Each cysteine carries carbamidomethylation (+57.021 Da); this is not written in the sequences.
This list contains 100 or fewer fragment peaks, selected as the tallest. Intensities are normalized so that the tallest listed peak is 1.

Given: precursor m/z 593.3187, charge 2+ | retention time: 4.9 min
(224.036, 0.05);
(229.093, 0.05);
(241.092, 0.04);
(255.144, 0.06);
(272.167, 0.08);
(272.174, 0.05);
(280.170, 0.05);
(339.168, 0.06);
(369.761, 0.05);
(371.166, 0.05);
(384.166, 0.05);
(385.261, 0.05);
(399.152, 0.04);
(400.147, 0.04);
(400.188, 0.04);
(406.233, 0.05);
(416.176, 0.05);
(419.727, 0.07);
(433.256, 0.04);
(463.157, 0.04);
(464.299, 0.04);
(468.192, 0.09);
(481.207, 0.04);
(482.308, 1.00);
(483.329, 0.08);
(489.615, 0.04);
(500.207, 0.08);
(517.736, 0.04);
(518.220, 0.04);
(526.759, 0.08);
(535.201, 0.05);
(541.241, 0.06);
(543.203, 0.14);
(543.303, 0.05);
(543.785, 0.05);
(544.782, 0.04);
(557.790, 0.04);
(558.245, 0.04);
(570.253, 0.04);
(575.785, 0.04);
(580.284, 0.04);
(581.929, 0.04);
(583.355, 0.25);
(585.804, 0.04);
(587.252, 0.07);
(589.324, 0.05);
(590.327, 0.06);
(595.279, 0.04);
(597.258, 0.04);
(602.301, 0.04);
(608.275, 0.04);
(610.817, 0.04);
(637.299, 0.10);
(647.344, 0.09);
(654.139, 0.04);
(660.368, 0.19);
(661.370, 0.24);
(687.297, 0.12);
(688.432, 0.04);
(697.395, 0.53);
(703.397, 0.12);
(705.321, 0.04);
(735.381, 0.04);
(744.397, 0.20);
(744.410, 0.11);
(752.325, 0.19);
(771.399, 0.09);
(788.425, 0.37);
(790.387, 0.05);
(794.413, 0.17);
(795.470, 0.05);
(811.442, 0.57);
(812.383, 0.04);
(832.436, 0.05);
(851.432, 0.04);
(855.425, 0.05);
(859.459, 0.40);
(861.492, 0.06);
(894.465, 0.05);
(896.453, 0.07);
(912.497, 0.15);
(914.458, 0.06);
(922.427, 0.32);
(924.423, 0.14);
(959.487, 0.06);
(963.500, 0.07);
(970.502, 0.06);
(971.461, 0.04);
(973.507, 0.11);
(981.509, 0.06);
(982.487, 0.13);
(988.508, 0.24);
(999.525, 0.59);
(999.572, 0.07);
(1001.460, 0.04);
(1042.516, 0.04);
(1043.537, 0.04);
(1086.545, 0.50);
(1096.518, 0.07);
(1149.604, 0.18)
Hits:
1) VSSTNNTPIPR, 99%
Modifications: none
Elemental formula: C49H84N16O18
Mass error: +6.7 ppm
Matched intensity: 42%
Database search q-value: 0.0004
Taxon: Mus musculus
Measured neutral mass: 1184.623 Da
Order taken from the database: P10-R11
Fragment annotation:
* 229.093 = int. NN
* 255.144 = y2-NH3
* 272.174 = y2
* 385.261 = y3
* 406.233 = y7^2
* 464.299 = y4-H2O
* 482.308 = y4
* 543.785 = y10^2
* 583.355 = y5
* 687.297 = b7-NH3
* 697.395 = y6
* 794.413 = y7-NH3
* 811.442 = y7
* 894.465 = y8-H2O
* 896.453 = b9-H2O
* 912.497 = y8
* 914.458 = b9
* 981.509 = y9-H2O
* 982.487 = y9-NH3
* 999.525 = y9
* 1086.545 = y10

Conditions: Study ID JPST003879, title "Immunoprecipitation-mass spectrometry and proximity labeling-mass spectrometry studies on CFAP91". Sampled organism(s): Mus musculus. Conditions of this sample: method: nanoLC-MS/MS, timsTOF Pro. Peptides were generated by digestion with trypsin.